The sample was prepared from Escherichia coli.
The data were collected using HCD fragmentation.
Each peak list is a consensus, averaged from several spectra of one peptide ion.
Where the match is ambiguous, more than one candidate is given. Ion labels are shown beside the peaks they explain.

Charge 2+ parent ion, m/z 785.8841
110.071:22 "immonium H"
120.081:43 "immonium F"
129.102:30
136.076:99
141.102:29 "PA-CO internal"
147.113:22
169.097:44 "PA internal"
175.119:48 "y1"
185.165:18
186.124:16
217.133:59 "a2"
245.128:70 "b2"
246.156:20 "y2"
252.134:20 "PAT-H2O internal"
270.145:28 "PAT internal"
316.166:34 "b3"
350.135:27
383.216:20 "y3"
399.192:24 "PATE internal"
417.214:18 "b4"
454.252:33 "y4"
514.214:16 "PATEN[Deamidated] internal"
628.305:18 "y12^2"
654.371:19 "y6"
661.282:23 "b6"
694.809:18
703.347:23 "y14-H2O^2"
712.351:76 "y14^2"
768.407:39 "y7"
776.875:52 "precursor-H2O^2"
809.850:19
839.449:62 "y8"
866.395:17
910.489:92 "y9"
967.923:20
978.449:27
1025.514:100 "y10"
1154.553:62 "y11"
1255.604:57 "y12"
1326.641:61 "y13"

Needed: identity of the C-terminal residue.
Arginine, i.e. R.

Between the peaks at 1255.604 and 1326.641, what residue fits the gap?
Observed difference: 71.037. Matching residue: alanine (A). Residue mass: 71.037.

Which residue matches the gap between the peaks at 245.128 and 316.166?
Gap: 71.038 | Match: alanine (A) | Residue mass: 71.037

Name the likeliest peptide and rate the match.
{"FPATEN[Deamidated]AANTVAHAR": "99%"}

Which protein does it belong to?
Phospho-2-dehydro-3-deoxyheptonate aldolase, Phe-sensitive (aroG, P0AB91), residues 26 to 40.

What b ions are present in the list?
b2, b3, b4 and b6.

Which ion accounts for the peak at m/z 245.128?
The ion b2 gives the peak at m/z 245.128; it corresponds to the first 2 residues (FP), charge 1+.

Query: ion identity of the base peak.
m/z 1025.514 is labelled y10, which refers to the last 10 residues (NAANTVAHAR), charge 1+.